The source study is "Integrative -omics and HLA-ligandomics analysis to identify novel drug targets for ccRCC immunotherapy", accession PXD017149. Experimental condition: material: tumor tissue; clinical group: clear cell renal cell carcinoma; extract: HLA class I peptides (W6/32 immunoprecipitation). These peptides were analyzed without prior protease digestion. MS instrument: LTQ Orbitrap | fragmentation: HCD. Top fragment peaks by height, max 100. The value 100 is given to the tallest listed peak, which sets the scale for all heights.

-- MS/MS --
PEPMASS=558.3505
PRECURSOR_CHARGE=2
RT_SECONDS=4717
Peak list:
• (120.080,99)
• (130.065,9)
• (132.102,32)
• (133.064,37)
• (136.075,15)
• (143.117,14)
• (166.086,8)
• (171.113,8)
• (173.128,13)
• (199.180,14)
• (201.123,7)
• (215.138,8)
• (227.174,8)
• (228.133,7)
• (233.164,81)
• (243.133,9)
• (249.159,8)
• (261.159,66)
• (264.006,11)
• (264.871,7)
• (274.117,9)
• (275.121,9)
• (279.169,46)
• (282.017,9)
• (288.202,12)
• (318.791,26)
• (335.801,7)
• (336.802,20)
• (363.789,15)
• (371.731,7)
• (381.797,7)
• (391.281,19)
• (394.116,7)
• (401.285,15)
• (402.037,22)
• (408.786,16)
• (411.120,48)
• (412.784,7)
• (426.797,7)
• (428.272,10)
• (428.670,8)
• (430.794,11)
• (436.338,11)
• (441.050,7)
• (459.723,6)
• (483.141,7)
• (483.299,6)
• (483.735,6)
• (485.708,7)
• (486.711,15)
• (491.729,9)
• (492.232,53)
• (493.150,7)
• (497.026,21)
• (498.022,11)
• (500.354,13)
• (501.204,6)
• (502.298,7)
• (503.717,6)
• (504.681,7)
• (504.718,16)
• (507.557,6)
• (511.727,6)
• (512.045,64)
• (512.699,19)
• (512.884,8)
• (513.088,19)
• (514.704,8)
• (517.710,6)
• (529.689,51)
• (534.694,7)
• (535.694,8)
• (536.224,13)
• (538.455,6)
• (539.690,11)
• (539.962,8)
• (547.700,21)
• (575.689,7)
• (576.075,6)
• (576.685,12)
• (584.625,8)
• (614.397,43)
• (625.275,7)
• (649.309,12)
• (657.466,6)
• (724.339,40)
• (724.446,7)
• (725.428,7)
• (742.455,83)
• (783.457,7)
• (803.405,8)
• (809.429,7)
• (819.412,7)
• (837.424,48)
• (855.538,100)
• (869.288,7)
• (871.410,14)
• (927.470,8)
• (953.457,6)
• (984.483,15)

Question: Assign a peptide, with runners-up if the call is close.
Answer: FLIQNVLRL (firm, 99%)

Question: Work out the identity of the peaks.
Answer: {"immonium F": 120.080, "y1": 132.102, "a2": 233.164, "b2": 261.159, "y2": 288.202, "y6²⁺": 371.731, "y3": 401.285, "y7²⁺": 428.272, "int(NVLR)": 483.299, "y4": 500.354, "b4": 502.298, "y5": 614.397, "y6-NH3": 725.428, "y6": 742.455, "y7": 855.538}